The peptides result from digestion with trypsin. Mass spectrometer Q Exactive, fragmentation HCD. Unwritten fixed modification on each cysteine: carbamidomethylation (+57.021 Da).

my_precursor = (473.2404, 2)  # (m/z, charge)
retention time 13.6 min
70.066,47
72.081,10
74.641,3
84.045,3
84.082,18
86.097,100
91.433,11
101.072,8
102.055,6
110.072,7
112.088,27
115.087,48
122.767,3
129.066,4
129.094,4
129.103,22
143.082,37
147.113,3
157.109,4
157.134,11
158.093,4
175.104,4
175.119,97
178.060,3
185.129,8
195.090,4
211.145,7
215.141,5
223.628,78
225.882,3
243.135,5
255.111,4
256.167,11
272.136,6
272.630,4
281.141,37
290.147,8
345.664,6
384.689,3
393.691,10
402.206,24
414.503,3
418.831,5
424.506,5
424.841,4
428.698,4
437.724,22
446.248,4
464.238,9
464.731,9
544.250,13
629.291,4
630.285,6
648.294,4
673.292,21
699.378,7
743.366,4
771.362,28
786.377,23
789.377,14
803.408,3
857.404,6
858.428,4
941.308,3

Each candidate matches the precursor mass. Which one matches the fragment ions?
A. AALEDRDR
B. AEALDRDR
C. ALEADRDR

AALEDRDR, option A.

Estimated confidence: 99%
Assigned peaks: imm(L/I) (86.097); y1 (175.119); a2 (115.087); b2 (143.082); y4++ (281.141); b7 (771.362); imm(R-NH3) (112.088); y6++ (402.206); y6-NH3 (786.377); y7++ (437.724); y5-NH3 (673.292); y4-NH3 (544.250); b3 (256.167); int. AL-CO (157.134); y6-NH3++ (393.691); precursor-H2O++ (464.238); precursor-NH3++ (464.731); y2 (290.147); int. AL (185.129); imm(E) (102.055); y5++ (345.664); y2-H2O (272.136); int. LE (243.135); int. LE-CO (215.141); y1-NH3 (158.093); y3 (446.248); y1-H2O (157.109); y4-NH3++ (272.630); imm(E-H2O) (84.045); y6 (803.408)